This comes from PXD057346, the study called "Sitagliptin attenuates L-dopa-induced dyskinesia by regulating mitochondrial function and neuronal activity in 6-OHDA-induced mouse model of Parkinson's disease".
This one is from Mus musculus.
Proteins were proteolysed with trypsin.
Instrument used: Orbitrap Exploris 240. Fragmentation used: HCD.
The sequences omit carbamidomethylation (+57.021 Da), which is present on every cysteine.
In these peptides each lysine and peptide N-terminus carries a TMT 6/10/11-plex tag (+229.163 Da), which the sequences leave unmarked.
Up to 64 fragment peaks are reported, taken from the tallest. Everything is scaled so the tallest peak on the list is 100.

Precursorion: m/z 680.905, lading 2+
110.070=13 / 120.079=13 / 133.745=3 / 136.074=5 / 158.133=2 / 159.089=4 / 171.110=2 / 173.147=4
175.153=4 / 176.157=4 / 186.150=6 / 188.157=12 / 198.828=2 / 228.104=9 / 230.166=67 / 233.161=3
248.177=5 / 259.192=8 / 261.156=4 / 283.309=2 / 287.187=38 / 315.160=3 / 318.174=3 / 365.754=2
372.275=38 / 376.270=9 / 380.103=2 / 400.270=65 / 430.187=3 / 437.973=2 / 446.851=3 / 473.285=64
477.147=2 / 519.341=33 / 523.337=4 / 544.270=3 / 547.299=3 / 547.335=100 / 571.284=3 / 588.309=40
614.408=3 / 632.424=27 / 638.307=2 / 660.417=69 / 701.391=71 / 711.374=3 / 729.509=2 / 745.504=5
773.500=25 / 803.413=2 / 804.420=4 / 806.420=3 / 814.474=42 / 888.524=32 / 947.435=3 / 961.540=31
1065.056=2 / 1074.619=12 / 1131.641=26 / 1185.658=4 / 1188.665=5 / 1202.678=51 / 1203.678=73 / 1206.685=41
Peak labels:
y1 +K: 376.270
y2 +D[Dehydrated]: 473.285
y3 +D: 588.309
y4 +I: 701.391
y5 +I: 814.474
y6 +F: 961.540
y7 +L: 1074.619
b1 +G: 287.187
b2 +L: 400.270
b3 +F: 547.335
b4 +I: 660.417
b5 +I: 773.500
b6 +D: 888.524
y3-NH3: 571.284
a1: 259.192
a2: 372.275
a3: 519.341
a4: 632.424
a5: 745.504
int(LF-CO): 233.161
int(LF): 261.156
imm F: 120.079
tag ion: 230.166
Peptide: GLFIIDD[Dehydrated]K - highly likely
Mods: dehydration on D7 | Molecular formula: C59[13C]8H107N11[15N]2O16 | Theoretical neutral mass: 1359.8168 Da | Intensity explained: 71% | Backbone bonds with an ion: 7 of 7 | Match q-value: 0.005 | Observed mass: 1359.795 Da